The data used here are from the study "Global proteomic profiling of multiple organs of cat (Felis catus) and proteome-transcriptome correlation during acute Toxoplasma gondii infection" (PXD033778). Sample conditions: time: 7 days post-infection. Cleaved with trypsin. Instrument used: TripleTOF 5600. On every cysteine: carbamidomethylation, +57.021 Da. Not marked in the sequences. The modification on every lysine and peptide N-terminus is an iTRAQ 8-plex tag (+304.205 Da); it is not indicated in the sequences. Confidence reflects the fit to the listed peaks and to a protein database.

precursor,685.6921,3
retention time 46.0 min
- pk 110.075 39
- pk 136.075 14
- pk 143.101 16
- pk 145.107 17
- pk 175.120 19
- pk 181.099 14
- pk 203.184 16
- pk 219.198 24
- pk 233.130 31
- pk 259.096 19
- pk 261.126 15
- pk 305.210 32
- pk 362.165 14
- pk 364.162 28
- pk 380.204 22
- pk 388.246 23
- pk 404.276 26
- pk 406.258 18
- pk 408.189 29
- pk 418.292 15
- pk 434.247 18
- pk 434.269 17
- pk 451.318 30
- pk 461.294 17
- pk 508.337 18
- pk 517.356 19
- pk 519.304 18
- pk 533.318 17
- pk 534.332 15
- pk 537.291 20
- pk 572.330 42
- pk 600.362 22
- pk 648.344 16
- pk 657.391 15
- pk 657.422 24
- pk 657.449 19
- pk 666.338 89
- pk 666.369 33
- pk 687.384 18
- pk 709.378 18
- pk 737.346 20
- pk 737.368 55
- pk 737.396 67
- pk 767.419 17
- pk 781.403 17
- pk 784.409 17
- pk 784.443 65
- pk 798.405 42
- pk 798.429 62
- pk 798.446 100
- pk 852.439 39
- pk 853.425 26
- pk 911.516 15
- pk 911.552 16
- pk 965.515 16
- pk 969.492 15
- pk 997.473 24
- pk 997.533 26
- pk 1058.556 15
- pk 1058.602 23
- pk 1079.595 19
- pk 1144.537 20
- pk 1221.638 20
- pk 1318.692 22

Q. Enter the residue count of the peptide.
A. 14 amino acid residues.

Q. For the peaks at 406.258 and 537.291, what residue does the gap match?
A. Taking the difference yields 131.033, in agreement with methionine (M), residue mass 131.040.

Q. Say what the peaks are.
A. 136.075 (immonium Y), 175.120 (y1), 305.210 (cleaved tag), 364.162 (int PEH), 406.258 (b1), 408.189 (int PYF), 537.291 (b2), 572.330 (y4), 648.344 (b3-H2O), 666.338 (b3), 737.368 (b4), 781.403 (y6-NH3), 798.429 (y6), 911.516 (y7), 1221.638 (y9), 1318.692 (y10)

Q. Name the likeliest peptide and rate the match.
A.
#1 TMEAPYFLPEHIFR (99%)

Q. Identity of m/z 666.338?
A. m/z 666.338 is assigned as b3, that is, the first 3 residues (TME), charge 1+.

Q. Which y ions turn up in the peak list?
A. y1, y4, y6, y7, y9 and y10.

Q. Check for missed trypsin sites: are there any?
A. Count: 0.

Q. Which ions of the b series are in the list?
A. b1, b2, b3 and b4.